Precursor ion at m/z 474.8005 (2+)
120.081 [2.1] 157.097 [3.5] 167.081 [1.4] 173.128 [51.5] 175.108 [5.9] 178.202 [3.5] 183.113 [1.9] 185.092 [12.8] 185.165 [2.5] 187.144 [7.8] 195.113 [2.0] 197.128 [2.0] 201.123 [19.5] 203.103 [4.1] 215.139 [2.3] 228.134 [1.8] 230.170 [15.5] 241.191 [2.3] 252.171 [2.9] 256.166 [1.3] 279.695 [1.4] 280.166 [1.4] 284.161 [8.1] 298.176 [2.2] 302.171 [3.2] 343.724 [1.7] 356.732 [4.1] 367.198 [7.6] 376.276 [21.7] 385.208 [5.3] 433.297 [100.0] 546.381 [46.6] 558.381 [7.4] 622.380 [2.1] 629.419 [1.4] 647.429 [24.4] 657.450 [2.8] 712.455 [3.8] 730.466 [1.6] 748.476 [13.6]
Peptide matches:
1) SLTTLGK[TMT6plex] | 0.99
Chemical formula: C39[13C]4H78N9[15N]O13; Monoisotopic mass: 947.5854 Da; Error: +1.1 ppm; Share of listed intensity explained: 86%; Cleavages seen: 5 of 6; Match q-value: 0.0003; Precursor neutral mass: 947.586 Da; Stretches of unproven order: S1-L2
Identified fragments: {"y2": 433.30, "a2": 173.13, "y3": 546.38, "y4": 647.43, "y1": 376.28, "b2": 201.12, "whole tag": 230.17, "y5": 748.48, "TT-H2O internal": 185.09, "b3-H2O": 284.16, "LT-CO internal": 187.14, "TT-CO internal": 175.11, "b4-H2O": 385.21, "TT internal": 203.10, "b3": 302.17, "LT internal": 215.14, "LT-H2O internal": 197.13, "b2-H2O": 183.11, "y5-H2O": 730.47, "y4-H2O": 629.42}

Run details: The sample was prepared from Mus musculus. Conditions of this sample: run type: fraction series; material: liver; genotype: Hlcs floxed; time: 24 h fasted; tmt mix: eGFP-injected control and iCre-injected Hlcs liver knockout; fraction: 14. Peptides were generated by digestion with trypsin. Mass spectrometer: Orbitrap Fusion Lumos. Fragmentation method: HCD.